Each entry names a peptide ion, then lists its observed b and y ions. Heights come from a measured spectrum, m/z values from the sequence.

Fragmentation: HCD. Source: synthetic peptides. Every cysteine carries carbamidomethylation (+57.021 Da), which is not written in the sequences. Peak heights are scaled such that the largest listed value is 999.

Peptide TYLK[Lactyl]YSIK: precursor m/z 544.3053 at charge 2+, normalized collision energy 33
-----
    147.113[156] "y1"
    260.197[72] "y2"
    265.118[295] "b2"
    347.229[205] "y3"
    355.708[6] "y5++"
    378.202[20] "b3"
    412.250[49] "y6++"
    493.781[26] "y7++"
    510.292[363] "y4"
    578.318[16] "b4"
    710.408[549] "y5"
    823.492[999] "y6"
    828.414[10] "b6"
    986.556[109] "y7"
-----

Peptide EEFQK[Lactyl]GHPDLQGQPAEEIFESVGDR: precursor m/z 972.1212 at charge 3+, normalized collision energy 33
-----
    175.119[366] "y1"
    259.092[277] "b2"
    347.167[114] "y3"
    533.268[350] "y5"
    662.310[215] "y6"
    674.823[209] "y12++"
    809.379[733] "y7"
    922.463[393] "y8"
    928.416[155] "b7"
    1051.505[353] "y9"
    1140.496[74] "b9"
    1180.548[368] "y10"
    1251.585[190] "y11"
    1253.580[129] "b10"
    1348.638[999] "y12"
    1381.638[77] "b11"
    1438.660[153] "b12"
    1476.697[51] "y13"
    1566.718[229] "b13"
-----

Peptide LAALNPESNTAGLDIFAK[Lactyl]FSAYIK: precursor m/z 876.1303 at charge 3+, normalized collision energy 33
-----
    147.113[706] "y1"
    185.128[445] "b2"
    256.166[539] "b3"
    260.197[512] "y2"
    369.250[138] "b4"
    423.260[407] "y3"
    483.293[344] "b5"
    494.297[419] "y4"
    500.279[52] "y8++"
    573.813[52] "y9++"
    581.329[514] "y5"
    709.388[115] "b7"
    728.398[956] "y6"
    796.420[61] "b8"
    910.463[69] "b9"
    928.514[642] "y7"
    999.551[865] "y8"
    1011.511[170] "b10"
    1082.548[146] "b11"
    1139.569[230] "b12"
    1146.619[999] "y9"
    1252.653[69] "b13"
    1259.703[205] "y10"
    1367.680[342] "b14"
    1374.730[267] "y11"
    1480.764[62] "b15"
    1487.814[74] "y12"
    1544.836[118] "y13"
    1615.873[40] "y14"
    1698.870[50] "b17"
    1716.921[58] "y15"
-----

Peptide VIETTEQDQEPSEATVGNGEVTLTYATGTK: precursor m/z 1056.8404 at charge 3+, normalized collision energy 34
-----
    147.113[165] "y1"
    213.160[552] "b2"
    305.182[232] "y3"
    342.202[210] "b3"
    406.230[395] "y4"
    443.250[92] "b4"
    477.267[423] "y5"
    640.330[405] "y6"
    673.340[141] "b6"
    741.378[675] "y7"
    801.399[122] "b7"
    854.462[330] "y8"
    916.426[101] "b8"
    955.509[999] "y9"
    1044.484[114] "b9"
    1054.578[518] "y10"
    1173.527[415] "b10"
    1183.620[136] "y11"
    1240.642[284] "y12"
    1411.706[722] "y14"
    1510.775[114] "y15"
-----

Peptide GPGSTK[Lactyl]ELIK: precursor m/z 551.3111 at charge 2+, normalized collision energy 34
-----
    147.113[832] "y1"
    155.081[197] "b2"
    212.103[187] "b3"
    260.197[289] "y2"
    373.281[92] "y3"
    402.247[81] "y6++"
    502.324[203] "y4"
    702.440[243] "y5"
    803.487[139] "y6"
    890.519[999] "y7"
-----

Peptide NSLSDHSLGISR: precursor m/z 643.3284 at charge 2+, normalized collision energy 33
-----
    175.119[361] "y1"
    202.082[401] "b2"
    262.151[136] "y2"
    315.166[212] "b3"
    375.235[43] "y3"
    385.219[255] "y7++"
    402.198[40] "b4"
    432.257[269] "y4"
    442.733[64] "y8++"
    486.249[220] "y9++"
    542.791[282] "y10++"
    545.341[241] "y5"
    586.307[308] "y11++"
    632.373[592] "y6"
    654.284[69] "b6"
    741.316[69] "b7"
    769.432[630] "y7"
    854.400[28] "b8"
    884.458[332] "y8"
    971.490[999] "y9"
    1024.506[26] "b10"
    1084.575[266] "y10"
    1171.607[39] "y11"
-----

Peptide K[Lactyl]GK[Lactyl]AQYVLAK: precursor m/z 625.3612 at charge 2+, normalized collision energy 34
-----
    147.113[425] "y1"
    218.150[762] "y2"
    258.145[310] "b2"
    329.182[85] "b5++"
    331.234[605] "y3"
    410.714[95] "b6++"
    430.302[223] "y4"
    458.261[999] "b3"
    529.298[167] "b4"
    593.366[281] "y5"
    657.357[202] "b5"
    721.424[305] "y6"
    792.461[755] "y7"
    820.420[272] "b6"
    919.488[263] "b7"
    992.578[272] "y8"
    1032.572[47] "b8"
    1049.599[784] "y9"
-----

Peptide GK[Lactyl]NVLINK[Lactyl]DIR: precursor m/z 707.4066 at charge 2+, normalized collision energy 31
-----
    175.119[193] "y1"
    258.145[794] "b2"
    288.203[446] "y2"
    359.198[3] "y5++"
    372.188[686] "b3"
    403.230[74] "y3"
    406.237[2] "b7++"
    415.740[1] "y6++"
    471.256[374] "b4"
    506.295[2] "b8++"
    521.816[3] "y8++"
    578.838[1] "y9++"
    584.340[80] "b5"
    603.346[90] "y4"
    620.351[1] "b10++"
    678.896[2] "y10++"
    697.424[26] "b6"
    717.389[543] "y5"
    811.467[1] "b7"
    830.473[674] "y6"
    943.557[999] "y7"
    1011.583[1] "b8"
    1042.625[239] "y8"
    1126.610[1] "b9"
    1156.668[567] "y9"
    1239.694[1] "b10"
-----

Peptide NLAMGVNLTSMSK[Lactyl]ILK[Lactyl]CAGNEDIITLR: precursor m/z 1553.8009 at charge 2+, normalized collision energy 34
-----
    175.119[686] "y1"
    228.134[907] "b2"
    288.203[192] "y2"
    299.171[739] "b3"
    389.251[884] "y3"
    430.212[127] "b4"
    487.233[193] "b5"
    502.335[494] "y4"
    586.302[320] "b6"
    615.419[999] "y5"
    730.446[329] "y6"
    813.429[298] "b8"
    1030.553[776] "y9"
    1101.590[699] "y10"
    1419.697[116] "b13"
-----

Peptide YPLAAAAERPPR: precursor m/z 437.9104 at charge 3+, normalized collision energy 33
-----
    175.119[280] "y1"
    261.123[42] "b2"
    263.166[68] "y4++"
    272.172[8] "y2"
    327.688[10] "y5++"
    363.206[14] "y6++"
    369.224[140] "y3"
    398.725[43] "y7++"
    434.243[195] "y8++"
    469.762[999] "y9++"
    525.326[24] "y4"
    526.304[963] "y10++"
    569.306[10] "b11++"
    574.830[342] "y11++"
    725.405[17] "y6"
    796.442[31] "y7"
    867.480[20] "y8"
    938.517[29] "y9"
-----

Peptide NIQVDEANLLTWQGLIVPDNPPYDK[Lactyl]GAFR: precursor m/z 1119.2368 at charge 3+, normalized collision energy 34
-----
    175.119[251] "y1"
    228.134[310] "b2"
    356.193[253] "b3"
    450.246[97] "y4"
    455.261[123] "b4"
    513.256[147] "y8++"
    561.783[321] "y9++"
    650.362[427] "y5"
    997.495[138] "b9"
    1025.505[254] "y8"
    1110.579[110] "b10"
    1122.558[533] "y9"
    1123.566[317] "y19++"
    1236.601[470] "y10"
    1448.680[999] "y12"
    1547.749[258] "y13"
-----

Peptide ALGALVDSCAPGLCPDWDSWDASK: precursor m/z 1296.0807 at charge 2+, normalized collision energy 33
-----
    147.113[83] "y1"
    185.128[210] "b2"
    234.145[192] "y2"
    242.150[867] "b3"
    305.182[250] "y3"
    313.187[999] "b4"
    420.209[294] "y4"
    426.271[440] "b5"
    525.340[178] "b6"
    606.288[178] "y5"
    640.366[89] "b7"
    693.320[511] "y6"
    727.398[52] "b8"
    808.347[332] "y7"
    817.351[63] "y14++"
    887.429[31] "b9"
    958.466[51] "b10"
    976.401[22] "y17++"
    994.427[559] "y8"
    1109.453[60] "y9"
    1206.506[922] "y10"
    1366.537[404] "y11"
    1479.621[67] "y12"
    1536.642[114] "y13"
    1633.695[957] "y14"
    1704.732[148] "y15"
    1864.763[29] "y16"
    1951.795[56] "y17"
-----

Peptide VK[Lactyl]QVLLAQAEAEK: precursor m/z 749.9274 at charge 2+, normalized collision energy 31
-----
    147.113[300] "y1"
    276.155[151] "y2"
    300.192[999] "b2"
    347.193[147] "y3"
    412.766[22] "b7++"
    428.250[528] "b3"
    476.235[143] "y4"
    527.319[77] "b4"
    547.272[217] "y5"
    600.335[19] "y11++"
    640.403[19] "b5"
    675.331[141] "y6"
    676.875[34] "b12++"
    746.368[453] "y7"
    753.487[31] "b6"
    824.524[10] "b7"
    859.452[220] "y8"
    952.583[4] "b8"
    972.536[490] "y9"
    1023.620[6] "b9"
    1071.604[266] "y10"
    1199.663[433] "y11"
-----